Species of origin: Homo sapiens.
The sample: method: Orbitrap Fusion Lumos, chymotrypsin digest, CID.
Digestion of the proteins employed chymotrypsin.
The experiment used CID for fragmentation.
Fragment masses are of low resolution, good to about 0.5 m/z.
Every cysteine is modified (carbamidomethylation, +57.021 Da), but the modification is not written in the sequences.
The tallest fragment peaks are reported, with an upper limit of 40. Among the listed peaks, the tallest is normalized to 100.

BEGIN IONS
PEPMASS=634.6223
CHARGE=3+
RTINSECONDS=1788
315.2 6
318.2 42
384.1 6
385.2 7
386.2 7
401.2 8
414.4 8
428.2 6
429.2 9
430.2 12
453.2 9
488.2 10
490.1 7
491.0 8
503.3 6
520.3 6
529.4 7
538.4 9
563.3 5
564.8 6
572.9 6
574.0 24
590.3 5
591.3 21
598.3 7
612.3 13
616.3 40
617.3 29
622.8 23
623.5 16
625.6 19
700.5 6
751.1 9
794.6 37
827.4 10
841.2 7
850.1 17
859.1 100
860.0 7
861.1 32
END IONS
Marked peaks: 430.2 = y3, 827.4 = y7, 414.4 = y7++, 429.2 = y11+++, 700.5 = y12++, 751.1 = y13++, 794.6 = y14++, 859.1 = y15++, 315.2 = b3, 503.3 = b5, 538.4 = b10++, 453.2 = b13+++, 861.1 = b16++, 850.1 = y15-H2O++, 384.1 = b4-H2O, 385.2 = b4-NH3, 590.3 = a6
Call: GQESTDTERAPGKDTFY
Probability: 0.90
Other candidates: none close
Theoretical neutral mass: 1900.8439 Da
Explained intensity: 47%
Bonds covered: 9 of 16
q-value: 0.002
Species: Homo sapiens
Cleavage: one end was not made by the enzyme
Residues the ladder does not order: G1-Q2, T7-A10, P11-K13, T15-F16